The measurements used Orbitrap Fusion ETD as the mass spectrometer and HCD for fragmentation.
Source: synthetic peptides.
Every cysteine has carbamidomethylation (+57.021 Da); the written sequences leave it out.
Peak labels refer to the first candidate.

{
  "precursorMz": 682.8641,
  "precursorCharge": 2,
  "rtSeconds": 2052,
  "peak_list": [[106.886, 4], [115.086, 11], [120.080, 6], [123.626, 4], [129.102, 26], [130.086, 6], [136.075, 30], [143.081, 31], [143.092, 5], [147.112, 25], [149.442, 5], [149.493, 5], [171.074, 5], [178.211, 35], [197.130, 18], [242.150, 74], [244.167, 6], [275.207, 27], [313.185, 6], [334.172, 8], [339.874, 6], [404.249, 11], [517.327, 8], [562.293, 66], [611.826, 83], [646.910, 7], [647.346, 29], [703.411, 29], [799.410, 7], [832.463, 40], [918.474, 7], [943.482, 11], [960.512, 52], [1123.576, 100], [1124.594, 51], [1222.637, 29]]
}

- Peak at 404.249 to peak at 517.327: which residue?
  The gap is 113.078, which matches leucine or isoleucine (L/I), residue mass 113.084.

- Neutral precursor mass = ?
  Evaluating 2 × (m/z − 1.00728) gives 1363.714 Da.

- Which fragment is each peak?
  - 115.086: a2+
- 129.102: y1-H2O+
- 130.086: y1-NH3+
- 136.075: Imm-Y
- 143.081: b2+
- 147.112: y1+
- 242.150: b3+
- 275.207: y2+
- 404.249: y3+
- 517.327: y4+
- 562.293: y8++
- 611.826: y9++
- 647.346: y10++
- 703.411: y5+
- 832.463: y6+
- 960.512: y7+
- 1123.576: y8+
- 1222.637: y9+

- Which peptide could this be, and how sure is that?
  - AAVYQEWLEKK	high, 99%

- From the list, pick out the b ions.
  b2 and b3.

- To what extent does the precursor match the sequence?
  Theory gives m/z 682.8641; the error is then 0.0 ppm.

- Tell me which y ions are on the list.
  y1, y2, y3, y4, y5, y6, y7, y8, y9 and y10.

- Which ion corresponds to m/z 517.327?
  m/z 517.327, ion y4+, the last 4 residues (LEKK), charge 1+.